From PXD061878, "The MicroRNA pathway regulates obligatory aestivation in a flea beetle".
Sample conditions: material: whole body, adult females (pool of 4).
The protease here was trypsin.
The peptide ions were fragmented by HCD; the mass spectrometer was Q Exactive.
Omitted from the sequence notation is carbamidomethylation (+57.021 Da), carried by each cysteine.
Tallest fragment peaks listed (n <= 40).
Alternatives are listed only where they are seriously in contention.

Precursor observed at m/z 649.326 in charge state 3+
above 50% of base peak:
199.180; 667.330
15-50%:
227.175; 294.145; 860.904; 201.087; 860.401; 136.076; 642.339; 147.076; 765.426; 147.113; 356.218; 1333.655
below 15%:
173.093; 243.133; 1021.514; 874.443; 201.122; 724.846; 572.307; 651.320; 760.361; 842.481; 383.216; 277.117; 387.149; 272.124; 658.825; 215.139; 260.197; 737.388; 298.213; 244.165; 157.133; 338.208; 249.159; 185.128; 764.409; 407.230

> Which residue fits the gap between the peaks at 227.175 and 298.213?
Spacing 71.038 -> alanine (A), residue mass 71.037.

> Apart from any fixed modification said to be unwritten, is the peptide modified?
No, nothing to report.

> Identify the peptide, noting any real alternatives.
1. LIAEADPSQFHNEFSLK (secure)

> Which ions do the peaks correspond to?
* 147.113 = y1 +K
* 260.197 = y2 +L
* 737.388 = y6
* 874.443 = y7 +H
* 1021.514 = y8 +F
* 1333.655 = y11 +PSQ
* 667.330 = y11^2
* 724.846 = y12^2 +D
* 760.361 = y13^2 +A
* 860.401 = y15^2 +AE
* 227.175 = b2 +LI
* 298.213 = b3 +A
* 199.180 = a2
* 157.133 = int IA-CO
* 173.093 = int AE-CO
* 185.128 = int IA
* 201.087 = int AE
* 201.122 = int SL
* 272.124 = int AEA
* 277.117 = int EF
* 387.149 = int AEAD
* 860.904 = y15^2 M+1

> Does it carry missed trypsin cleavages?
None present.

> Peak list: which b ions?
b2 and b3.

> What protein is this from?
CRAL-TRIO domain-containing protein (PSYICH_LOCUS10647, A0A9P0GHK5), residues 23 to 39.